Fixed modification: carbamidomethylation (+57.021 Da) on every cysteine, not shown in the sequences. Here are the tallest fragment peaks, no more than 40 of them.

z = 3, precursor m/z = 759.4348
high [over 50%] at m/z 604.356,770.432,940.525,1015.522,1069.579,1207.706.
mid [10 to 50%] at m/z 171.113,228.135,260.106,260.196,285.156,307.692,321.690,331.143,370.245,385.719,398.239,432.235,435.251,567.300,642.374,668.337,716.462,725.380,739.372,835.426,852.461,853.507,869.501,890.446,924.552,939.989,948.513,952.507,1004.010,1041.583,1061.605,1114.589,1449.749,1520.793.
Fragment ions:
260.196 y(2) +LK
716.462 y(6)
853.507 y(7) +H
924.552 y(8) +A
1207.706 y(11) +PSV
604.356 y(11)++
432.235 b(3) +RFQ
642.374 b(5) +PI
321.690 b(5)++
770.432 b(6) +Q
385.719 b(6)++
869.501 b(7) +V
435.251 b(7)++
1069.579 b(9) +AE
952.507 b(17)++
1041.583 a(9)
228.135 internal QV
First choice: RFQPIQVAEPSVAHTIEILK 0.90
Mass error: +6.0 ppm
Share of listed intensity explained: 55%
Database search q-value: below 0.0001
Species: Frankia alni
Measured neutral mass: 2275.283 Da
Probably co-isolated: LGVGAVCVAPTHVYLAAASTYR (3+), giving b(2) 171.113, b(5) 398.239, y(6) 668.337, y(7) 739.372, y(8) 852.461, y(9) 1015.522, y(10) 1114.589, y(13) 1449.749, y(14) 1520.793

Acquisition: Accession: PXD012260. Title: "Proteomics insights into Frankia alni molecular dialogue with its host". Sample: Frankia alni ACN14a. The sample: strain: ACN14a. The digesting enzyme was trypsin. MS instrument: Q Exactive.